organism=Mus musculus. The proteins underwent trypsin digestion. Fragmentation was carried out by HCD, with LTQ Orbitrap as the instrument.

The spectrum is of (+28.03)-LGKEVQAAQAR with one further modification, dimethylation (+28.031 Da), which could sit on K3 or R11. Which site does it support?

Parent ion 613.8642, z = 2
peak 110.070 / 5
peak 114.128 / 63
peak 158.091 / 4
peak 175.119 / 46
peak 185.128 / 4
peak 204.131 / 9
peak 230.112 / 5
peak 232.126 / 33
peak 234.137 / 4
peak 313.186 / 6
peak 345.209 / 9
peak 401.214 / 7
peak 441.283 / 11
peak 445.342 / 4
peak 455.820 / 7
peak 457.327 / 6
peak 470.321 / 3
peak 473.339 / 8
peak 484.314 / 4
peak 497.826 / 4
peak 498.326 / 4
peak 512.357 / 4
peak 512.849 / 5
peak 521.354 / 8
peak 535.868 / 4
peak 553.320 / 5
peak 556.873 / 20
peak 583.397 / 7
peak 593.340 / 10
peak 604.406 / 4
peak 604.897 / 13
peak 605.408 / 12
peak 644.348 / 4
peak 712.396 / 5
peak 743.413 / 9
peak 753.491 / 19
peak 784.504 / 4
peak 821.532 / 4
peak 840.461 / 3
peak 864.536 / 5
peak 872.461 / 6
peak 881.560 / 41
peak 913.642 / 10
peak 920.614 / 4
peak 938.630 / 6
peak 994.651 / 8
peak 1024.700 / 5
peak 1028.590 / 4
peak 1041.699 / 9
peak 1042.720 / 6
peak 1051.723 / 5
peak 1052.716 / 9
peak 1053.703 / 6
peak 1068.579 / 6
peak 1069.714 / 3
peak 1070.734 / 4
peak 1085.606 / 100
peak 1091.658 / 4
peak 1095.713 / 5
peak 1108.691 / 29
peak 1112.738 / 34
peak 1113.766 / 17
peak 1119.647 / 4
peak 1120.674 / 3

K3 is the site: (+28.03)-LGK(+28.03)EVQAAQAR. y1 at 175.119, y7 at 743.413 and y8 at 872.461 can be matched with the modification on K3, but not with it on R11.

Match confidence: 0.90
Fragment matches: 1085.61 y10 | 114.13 a1 | 175.12 y1 | 743.41 y7 | 872.46 y8 | 1068.58 y10-NH3 | 158.09 y1-NH3 | 644.35 y6 | 484.31 b4 | 1028.59 y9